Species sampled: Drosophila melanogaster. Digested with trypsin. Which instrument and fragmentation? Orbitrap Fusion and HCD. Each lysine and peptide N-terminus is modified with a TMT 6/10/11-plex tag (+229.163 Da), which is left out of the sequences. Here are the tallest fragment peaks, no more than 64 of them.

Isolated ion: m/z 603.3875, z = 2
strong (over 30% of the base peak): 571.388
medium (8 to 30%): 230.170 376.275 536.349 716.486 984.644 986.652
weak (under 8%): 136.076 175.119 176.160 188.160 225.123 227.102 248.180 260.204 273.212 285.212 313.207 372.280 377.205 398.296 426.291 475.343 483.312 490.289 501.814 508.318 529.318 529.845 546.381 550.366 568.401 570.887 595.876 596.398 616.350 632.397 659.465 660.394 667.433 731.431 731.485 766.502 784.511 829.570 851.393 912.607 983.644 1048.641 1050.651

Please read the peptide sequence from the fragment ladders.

For precursor m/z 603.3875 and charge 2+: neutral mass 1204.760 Da.

y series from the C-terminal end, starting value H2O + H+ (19.018):
y1 376.275: +357.257 = K(+229.16)
y2 475.343: +99.068 = V
y3 546.381: +71.038 = A
y4 659.465: +113.084 = L/I
y5 716.486: +57.021 = G
y6 829.570: +113.084 = L/I
What is left from the last y ion to MH+: 376.20 = M(+15.99) with the terminal +229.16

Stepping through the b ions from the N-terminus, beginning from a proton (1.007):
b1 377.205: +376.198 = M(+15.99) with the terminal +229.16
b2 490.289: +113.084 = L/I
b4 660.394: +170.105 = maybe A + V, or G + L/I; order not shown
b5 731.431: +71.037 = A
Interval from the last b ion to the full peptide (MH+ less H2O): 456.33 = maybe K(+229.16) + V; order not shown

M(+15.99)LGLAVK, calculated mass 1204.762 Da, is the peptide that was matched. The ladders do not distinguish L from I.

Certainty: 99%
Peak annotations:
230.170  whole tag
376.275  y1
377.205  b1
426.291  b2-CH4SO
475.343  y2
483.312  b3-CH4SO
490.289  b2
546.381  y3
571.388  prec-CH4SO++
596.398  b4-CH4SO
632.397  a4
659.465  y4
660.394  b4
667.433  b5-CH4SO
716.486  y5
731.431  b5
766.502  b6-CH4SO
829.570  y6